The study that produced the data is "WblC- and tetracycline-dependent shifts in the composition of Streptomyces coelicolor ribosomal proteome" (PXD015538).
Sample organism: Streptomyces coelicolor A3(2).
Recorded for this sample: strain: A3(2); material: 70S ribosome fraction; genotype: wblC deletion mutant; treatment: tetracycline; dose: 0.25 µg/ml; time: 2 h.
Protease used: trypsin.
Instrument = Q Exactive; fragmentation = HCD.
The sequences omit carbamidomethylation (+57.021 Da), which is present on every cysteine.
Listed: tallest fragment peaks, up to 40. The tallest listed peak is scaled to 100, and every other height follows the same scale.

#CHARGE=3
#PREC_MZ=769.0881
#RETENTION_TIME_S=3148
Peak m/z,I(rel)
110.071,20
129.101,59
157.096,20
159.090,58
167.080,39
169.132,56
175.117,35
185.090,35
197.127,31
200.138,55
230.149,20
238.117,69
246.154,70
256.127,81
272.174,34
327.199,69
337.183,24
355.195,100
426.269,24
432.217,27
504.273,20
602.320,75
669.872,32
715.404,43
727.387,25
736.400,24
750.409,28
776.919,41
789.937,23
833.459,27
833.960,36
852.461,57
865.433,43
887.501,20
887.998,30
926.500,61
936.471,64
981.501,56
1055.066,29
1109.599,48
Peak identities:
m/z 175.117: y1 +R
m/z 246.154: y2 +A
m/z 432.217: y4 +GE
m/z 602.320: y6 +AV
m/z 715.404: y7 +I
m/z 852.461: y8 +H
m/z 981.501: y9 +E
m/z 1109.599: y10 +K
m/z 669.872: y12^2+ +TK
m/z 727.387: y13^2+ +D
m/z 776.919: y14^2+ +V
m/z 833.459: y15^2+ +I
m/z 926.500: y16^2+ +W
m/z 1055.066: y19^2+ +SAV
m/z 197.127: b2 +VP
m/z 355.195: b4 +SA
m/z 337.183: b4-H2O
m/z 169.132: a2
m/z 327.199: a4
m/z 129.101: internal-VG-CO
m/z 157.096: internal-VG
m/z 167.080: internal-PS-H2O
m/z 185.090: internal-PS
m/z 230.149: internal-TK
m/z 238.117: internal-PSA-H2O
m/z 256.127: internal-PSA
m/z 110.071: immonium H
m/z 159.090: immonium W
m/z 833.960: y15^2+ iso1
Best hit: VPSAVWIVDTKKEHIAVGEAR 0.99
Formula: C104H169N29O30
Theoretical neutral mass: 2304.2590 Da
Precursor error: -7.2 ppm
Backbone bonds with an ion: 15 of 20
Protein: Small ribosomal subunit protein uS2 (rpsB, O31212)
Position in protein: 158-178
Taxon: Streptomyces coelicolor
Measured neutral mass: 2304.242 Da
Order not shown by the fragments: V1-P2, S3-A4, T10-K11, A16-V17, G18-E19